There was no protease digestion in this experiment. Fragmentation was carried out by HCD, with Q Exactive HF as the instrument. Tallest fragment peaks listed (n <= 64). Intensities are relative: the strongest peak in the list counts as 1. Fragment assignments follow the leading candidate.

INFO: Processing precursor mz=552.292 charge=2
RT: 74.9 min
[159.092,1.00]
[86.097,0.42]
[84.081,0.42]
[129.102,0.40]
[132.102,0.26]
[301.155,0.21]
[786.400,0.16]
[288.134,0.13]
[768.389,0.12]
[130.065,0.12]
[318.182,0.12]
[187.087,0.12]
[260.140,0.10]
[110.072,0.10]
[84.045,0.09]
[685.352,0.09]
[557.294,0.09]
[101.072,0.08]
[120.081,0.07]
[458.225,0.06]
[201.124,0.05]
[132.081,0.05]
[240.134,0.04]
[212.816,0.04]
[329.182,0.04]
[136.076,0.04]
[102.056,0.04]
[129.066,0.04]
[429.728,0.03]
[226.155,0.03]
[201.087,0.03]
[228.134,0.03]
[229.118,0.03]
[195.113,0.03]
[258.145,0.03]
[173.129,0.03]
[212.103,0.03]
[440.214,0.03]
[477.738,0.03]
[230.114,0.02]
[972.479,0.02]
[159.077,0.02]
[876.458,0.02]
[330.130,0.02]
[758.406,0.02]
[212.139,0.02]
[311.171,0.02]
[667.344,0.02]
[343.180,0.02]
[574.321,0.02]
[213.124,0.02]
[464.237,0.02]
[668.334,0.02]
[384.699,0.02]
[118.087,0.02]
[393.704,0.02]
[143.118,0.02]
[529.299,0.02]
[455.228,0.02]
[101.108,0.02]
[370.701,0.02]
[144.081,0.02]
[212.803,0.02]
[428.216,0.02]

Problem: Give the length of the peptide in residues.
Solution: The peptide has 9 residues.

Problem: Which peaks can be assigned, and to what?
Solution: 132.102 y1, 318.182 y2, 258.145 b2, 329.182 b3, 458.225 b4, 557.294 b5, 685.352 b6, 343.180 b6^2, 786.400 b7, 393.704 b7^2, 972.479 b8, 240.134 b2-H2O, 311.171 b3-H2O, 440.214 b4-H2O, 667.344 b6-H2O, 768.389 b7-H2O, 384.699 b7-H2O^2, 477.738 b8-H2O^2, 101.108 a1, 529.299 a5, 758.406 a7, 201.087 int(EA), 201.124 int(EV-CO), 212.103 int(QT-H2O), 228.134 int(VQ), 229.118 int(EV), 230.114 int(QT), 260.140 int(TW-CO), 288.134 int(TW), 330.130 int(EAE), 428.216 int(AEVQ), 84.045 imm. E-H2O, 84.081 imm. K-NH3, 86.097 imm. L/I, 101.072 imm. Q, 102.056 imm. E, 159.092 imm. W

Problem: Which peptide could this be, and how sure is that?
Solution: KEAEVQTWL, probability 0.99

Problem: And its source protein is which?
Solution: NAD(+) hydrolase SARM1 (SARM1, Q6SZW1), residues 413 to 421.

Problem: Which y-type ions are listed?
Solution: y1 and y2.

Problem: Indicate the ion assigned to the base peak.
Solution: The peak at m/z 159.092 belongs to imm. W, i.e. the immonium ion of tryptophan.

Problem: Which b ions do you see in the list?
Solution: b2, b3, b4, b5, b6, b7 and b8.